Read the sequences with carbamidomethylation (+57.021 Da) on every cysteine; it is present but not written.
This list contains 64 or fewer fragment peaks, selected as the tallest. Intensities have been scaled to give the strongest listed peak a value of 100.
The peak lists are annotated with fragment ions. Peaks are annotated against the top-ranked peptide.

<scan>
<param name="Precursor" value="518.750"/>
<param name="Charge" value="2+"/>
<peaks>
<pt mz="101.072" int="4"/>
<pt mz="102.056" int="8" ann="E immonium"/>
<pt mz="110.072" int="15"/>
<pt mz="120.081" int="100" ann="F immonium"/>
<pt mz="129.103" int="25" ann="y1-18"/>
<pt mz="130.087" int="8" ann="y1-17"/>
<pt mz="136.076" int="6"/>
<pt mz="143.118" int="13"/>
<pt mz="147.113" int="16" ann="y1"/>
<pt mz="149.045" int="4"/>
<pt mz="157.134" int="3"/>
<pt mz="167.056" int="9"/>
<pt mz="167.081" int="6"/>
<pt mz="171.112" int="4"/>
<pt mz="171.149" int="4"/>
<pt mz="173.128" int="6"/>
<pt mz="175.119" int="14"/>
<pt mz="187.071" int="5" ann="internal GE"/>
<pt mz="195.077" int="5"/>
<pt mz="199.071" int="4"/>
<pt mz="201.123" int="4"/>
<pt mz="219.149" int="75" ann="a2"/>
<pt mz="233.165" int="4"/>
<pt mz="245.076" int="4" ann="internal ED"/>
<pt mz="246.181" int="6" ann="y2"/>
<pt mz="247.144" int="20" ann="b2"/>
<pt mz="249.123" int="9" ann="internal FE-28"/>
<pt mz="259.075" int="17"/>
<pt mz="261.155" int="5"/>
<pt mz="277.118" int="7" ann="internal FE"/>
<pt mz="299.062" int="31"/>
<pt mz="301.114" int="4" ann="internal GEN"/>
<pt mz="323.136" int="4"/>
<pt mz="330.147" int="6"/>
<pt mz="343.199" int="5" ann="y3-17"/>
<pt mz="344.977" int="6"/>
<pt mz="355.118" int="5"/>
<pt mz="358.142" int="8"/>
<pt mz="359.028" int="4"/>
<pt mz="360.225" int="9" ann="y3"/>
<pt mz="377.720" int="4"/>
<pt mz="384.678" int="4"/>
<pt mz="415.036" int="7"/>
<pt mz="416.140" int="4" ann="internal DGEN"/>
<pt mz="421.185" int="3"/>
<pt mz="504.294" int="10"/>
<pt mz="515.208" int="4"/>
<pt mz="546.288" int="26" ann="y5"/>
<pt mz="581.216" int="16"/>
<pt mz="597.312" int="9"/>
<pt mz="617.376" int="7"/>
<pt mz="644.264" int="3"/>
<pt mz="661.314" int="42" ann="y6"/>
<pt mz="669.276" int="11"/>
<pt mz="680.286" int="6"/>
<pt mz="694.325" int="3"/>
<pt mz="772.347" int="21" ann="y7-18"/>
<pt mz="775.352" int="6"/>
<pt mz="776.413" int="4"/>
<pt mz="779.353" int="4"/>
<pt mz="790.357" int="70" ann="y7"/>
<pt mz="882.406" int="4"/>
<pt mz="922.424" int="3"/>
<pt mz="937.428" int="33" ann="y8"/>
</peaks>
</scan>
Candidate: VFEDGENVK [99%]
Modified residues: none
Monoisotopic mass: 1035.4873 Da
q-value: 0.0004
Protein: Ankyrin repeat protein (Tb11.02.2520, Q385S7)
Residues: 287-295
Taxon: Trypanosoma brucei
Observed mass: 1035.485 Da
Order not fixed by the main ion series: G5-E6

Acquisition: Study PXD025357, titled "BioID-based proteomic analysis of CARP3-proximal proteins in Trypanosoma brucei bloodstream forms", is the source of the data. This sample is of Trypanosoma brucei origin. The study asks which proteins lie close to the flagellar tip protein CARP3, which is needed for social motility and tsetse fly salivary gland colonization in Trypanosoma brucei. Experimental condition: material: cells; time: bloodstream form. Enzymatic digestion was performed using trypsin. Instrument of acquisition: Q Exactive. Peaks come from MaxQuant's processed lists, in which most multiply charged fragments are given as 1+.